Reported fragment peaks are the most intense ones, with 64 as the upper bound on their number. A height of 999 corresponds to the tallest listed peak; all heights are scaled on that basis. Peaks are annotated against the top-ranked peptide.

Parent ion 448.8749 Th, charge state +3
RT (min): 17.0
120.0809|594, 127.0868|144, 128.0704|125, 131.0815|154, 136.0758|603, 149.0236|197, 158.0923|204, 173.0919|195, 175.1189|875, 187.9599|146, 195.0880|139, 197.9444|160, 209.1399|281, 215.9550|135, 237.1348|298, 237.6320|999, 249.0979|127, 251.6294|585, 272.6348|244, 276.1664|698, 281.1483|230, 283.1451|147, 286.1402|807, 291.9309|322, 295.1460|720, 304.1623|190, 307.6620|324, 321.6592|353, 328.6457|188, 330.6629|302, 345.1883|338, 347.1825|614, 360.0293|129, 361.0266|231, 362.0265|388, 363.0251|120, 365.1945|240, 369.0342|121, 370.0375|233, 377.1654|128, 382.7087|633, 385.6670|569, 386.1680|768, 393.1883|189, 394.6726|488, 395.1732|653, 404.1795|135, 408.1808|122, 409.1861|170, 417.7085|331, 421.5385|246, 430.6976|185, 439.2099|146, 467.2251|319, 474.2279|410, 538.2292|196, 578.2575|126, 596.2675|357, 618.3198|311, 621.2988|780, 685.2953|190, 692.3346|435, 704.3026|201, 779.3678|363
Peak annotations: [(175.1189, "y1"), (409.1861, "y3"), (538.2292, "y4"), (685.2953, "y5"), (237.1348, "b2"), (365.1945, "b3"), (251.6294, "b4++"), (295.1460, "b5++"), (330.6629, "b6++"), (158.0923, "y1-NH3"), (345.1883, "y3-CH4SO"), (474.2279, "y4-CH4SO"), (621.2988, "y5-CH4SO"), (692.3346, "y6-CH4SO"), (779.3678, "y7-CH4SO"), (347.1825, "b3-H2O"), (286.1402, "b5-H2O++"), (321.6592, "b6-H2O++"), (209.1399, "a2"), (120.0809, "immonium F")]
Sequences that fit: {"HVQHSAFESM(ox)R": "99%"}
PTMs: oxidation on M10; Theoretical neutral mass: 1343.6041 Da; Precursor error: -0.9 ppm; Cleavages seen: 8 of 10; Species: Salpingoeca rosetta; Neutral mass: 1343.603 Da; Order not shown by the fragments: H1-V2, S9-M10

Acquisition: For digestion, trypsin was used.